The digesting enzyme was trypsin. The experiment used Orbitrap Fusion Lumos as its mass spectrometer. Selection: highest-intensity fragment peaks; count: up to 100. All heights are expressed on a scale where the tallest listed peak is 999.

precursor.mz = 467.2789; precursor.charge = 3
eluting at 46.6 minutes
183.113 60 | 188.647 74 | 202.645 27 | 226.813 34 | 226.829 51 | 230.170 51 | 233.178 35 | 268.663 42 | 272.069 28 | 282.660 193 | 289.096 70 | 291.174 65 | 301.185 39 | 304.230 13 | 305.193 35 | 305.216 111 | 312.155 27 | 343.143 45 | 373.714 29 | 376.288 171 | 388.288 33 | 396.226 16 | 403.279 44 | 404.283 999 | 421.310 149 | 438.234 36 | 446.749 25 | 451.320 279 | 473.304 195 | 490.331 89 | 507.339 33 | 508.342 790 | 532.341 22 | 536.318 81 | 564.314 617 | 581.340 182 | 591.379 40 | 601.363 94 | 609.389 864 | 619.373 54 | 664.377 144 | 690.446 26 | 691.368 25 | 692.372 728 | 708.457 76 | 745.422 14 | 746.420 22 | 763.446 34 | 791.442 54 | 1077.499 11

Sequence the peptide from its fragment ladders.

The precursor, m/z 467.2789 with charge state 3+, has neutral mass 1398.815 Da.

Here is the y series, read from the C-terminus and starting from water plus a proton (19.018):
y1 451.320: +432.302 = K(+304.21)
y2 508.342: +57.022 = G
y3 609.389: +101.047 = T
y4 708.457: +99.068 = V
From the end of the y ladder to the whole peptide (MH+): 691.37 = a gap that this step does not resolve

From the N-terminus, the b series, with one proton (1.007) as its origin:
b1 404.283: +403.276 = V with the terminal +304.21
b2 564.314: +160.031 = C(+57.02)
b3 692.372: +128.058 = Q
b4 791.442: +99.070 = V
Remaining mass between the last b ion and MH+ - H2O: 590.37 = a gap that this step does not resolve

We match the spectrum to (tmtpro)-VC(cam)QVTGK(tmtpro), calculated mass 1398.815 Da.

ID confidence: near certain, 99%
Peak annotations: y1 = 451.320, y2 = 508.342, y3 = 609.389, y4 = 708.457, b1 = 404.283, b2 = 564.314, b3 = 692.372, b4 = 791.442, y2-H2O = 490.331, y3-H2O = 591.379, y4-H2O = 690.446, a1 = 376.288, a2 = 536.318, a3 = 664.377, a4 = 763.446, internal C(cam)Q = 289.096, cleaved tag = 305.216